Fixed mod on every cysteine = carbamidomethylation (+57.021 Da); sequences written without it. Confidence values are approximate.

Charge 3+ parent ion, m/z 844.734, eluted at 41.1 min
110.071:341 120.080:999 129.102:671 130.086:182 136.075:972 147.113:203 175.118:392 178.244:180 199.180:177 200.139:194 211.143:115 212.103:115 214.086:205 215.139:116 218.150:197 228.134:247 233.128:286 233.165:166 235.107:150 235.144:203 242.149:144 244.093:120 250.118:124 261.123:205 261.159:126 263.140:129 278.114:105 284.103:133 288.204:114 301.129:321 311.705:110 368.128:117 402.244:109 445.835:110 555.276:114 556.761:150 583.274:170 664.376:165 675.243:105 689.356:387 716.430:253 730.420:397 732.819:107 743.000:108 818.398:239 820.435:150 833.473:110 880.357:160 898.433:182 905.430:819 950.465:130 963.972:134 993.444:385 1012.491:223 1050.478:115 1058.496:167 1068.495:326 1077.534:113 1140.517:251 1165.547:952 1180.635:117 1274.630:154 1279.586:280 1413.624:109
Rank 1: YGGNMKDNLFLNPYSEGTENIR (almost certain)
Mods: none; Chemical formula: C110H166N30O37S; Monoisotopic mass: 2531.1751 Da; Bonds covered: 13 of 21; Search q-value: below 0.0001; Precursor neutral mass: 2531.180 Da
Marked peaks: 120.080: imm(F), 136.075: imm(Y), 1165.547: y10, 905.430: y8, 175.118: y1, 689.356: y6, 993.444: b9, 1068.495: y9, 233.128: int PY-28, 1279.586: y11, 1140.517: b10, 228.134: int NL, 818.398: y7, 261.123: int PY, 200.139: int NL-28, 583.274: y10(2+), 233.165: int LF-28, 880.357: b8, 261.159: int LF, 250.118: a3, 244.093: int EN, 212.103: int NP, 1050.478: y9-18, 288.204: y2, 402.244: y3, 278.114: b3

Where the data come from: Source species: Prevotella intermedia ATCC 25611 = DSM 20706. Sample conditions: strain: ATCC 25611; medium: brain-heart infusion and tryptic soy broth with hemin, vitamin K and cysteine; time: 24 h growth. The digest was prepared with trypsin. The peptides were measured on Orbitrap Fusion Lumos.